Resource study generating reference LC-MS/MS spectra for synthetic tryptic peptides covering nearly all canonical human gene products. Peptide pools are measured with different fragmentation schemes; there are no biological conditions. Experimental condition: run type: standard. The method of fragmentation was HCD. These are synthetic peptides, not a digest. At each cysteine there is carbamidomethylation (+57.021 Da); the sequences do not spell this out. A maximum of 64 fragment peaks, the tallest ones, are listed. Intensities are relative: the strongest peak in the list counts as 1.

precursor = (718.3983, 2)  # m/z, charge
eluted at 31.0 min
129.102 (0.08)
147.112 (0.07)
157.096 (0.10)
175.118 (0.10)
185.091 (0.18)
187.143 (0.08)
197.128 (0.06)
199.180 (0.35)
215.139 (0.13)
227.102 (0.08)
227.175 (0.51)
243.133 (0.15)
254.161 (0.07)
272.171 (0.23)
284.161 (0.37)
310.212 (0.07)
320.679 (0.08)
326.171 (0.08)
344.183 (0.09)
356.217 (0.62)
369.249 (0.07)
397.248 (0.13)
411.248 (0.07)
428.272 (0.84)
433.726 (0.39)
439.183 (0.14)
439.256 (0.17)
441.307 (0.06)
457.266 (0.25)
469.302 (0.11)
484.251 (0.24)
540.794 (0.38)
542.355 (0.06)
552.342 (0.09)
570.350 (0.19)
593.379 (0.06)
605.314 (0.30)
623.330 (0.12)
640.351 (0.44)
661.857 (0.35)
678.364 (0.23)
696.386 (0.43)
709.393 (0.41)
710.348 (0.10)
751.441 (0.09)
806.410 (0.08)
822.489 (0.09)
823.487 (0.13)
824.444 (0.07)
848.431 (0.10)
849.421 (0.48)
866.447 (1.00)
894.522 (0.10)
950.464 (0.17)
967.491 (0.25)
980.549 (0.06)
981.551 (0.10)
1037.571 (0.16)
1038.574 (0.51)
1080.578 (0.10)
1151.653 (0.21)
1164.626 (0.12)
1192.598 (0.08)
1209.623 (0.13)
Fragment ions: 175.118 = y1, 272.171 = y2, 428.272 = y3, 640.351 = y5, 866.447 = y7, 433.726 = y7++, 967.491 = y8, 484.251 = y8++, 1080.578 = y9, 540.794 = y9++, 1209.623 = y10, 605.314 = y10++, 661.857 = y11++, 227.175 = b2, 356.217 = b3, 469.302 = b4, 570.350 = b5, 1164.626 = b10, 254.161 = y2-H2O, 411.248 = y3-NH3, 623.330 = y5-NH3, 848.431 = y7-H2O, 849.421 = y7-NH3, 950.464 = y8-NH3, 1192.598 = y10-NH3, 552.342 = b5-H2O, 199.180 = a2, 441.307 = a4, 542.355 = a5, 709.393 = parent-H2O++, 187.143 = LT-CO internal, 197.128 = LT-H2O internal, 215.139 = LT internal, 227.102 = PE internal, 243.133 = LE internal, 326.171 = ELT-H2O internal, 344.183 = ELT internal, 439.183 = PEPD internal, 457.266 = LELT internal
Putative IDs:
* ILELTPEPDRPR, 99%
Modifications: none
Chemical formula: C63H106N18O20
Theoretical neutral mass: 1434.7831 Da
Mass error: -0.7 ppm
Bond coverage: 9 of 11
Neutral mass: 1434.782 Da